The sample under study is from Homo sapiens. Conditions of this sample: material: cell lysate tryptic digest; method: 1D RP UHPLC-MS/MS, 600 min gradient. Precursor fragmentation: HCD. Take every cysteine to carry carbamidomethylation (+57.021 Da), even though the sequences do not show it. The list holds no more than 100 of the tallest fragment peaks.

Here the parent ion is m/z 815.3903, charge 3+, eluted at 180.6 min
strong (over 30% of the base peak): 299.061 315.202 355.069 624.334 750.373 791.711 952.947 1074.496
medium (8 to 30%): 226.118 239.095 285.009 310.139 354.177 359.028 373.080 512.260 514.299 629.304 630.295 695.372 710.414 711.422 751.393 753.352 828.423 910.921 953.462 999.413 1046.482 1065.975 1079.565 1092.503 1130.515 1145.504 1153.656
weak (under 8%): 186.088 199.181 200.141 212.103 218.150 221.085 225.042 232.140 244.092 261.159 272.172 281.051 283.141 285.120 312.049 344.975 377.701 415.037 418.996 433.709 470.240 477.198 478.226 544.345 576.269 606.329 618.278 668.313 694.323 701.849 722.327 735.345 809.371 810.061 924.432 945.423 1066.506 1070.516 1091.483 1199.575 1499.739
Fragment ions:
mz,ion
218.150,y2 +AK
315.202,y3 +P
624.334,y6 +PPD
695.372,y7 +A
701.849,y12++
1499.739,y13 +P
750.373,y13++
952.947,y17++
1074.496,y19++ +GW
791.711,y21+++ +PQ
354.177,b4
945.423,b9
910.921,b16++
200.141,y2-H2O
606.329,y6-H2O
283.141,internal-PQG
310.139,internal-PPD
Likeliest peptide: APQGWGNAYPHWQQQAPPDPAK 0.99
Modified residues: none | Elemental formula: C112H154N32O31 | Monoisotopic mass: 2443.1458 Da | Mass error: +1.3 ppm | Bonds covered: 10 of 21 | Organism: Homo sapiens | Precursor neutral mass: 2443.149 Da | Stretches of unproven order: P2-Q3, G6-Y9, H11-Q15, P17-D19, A21-K22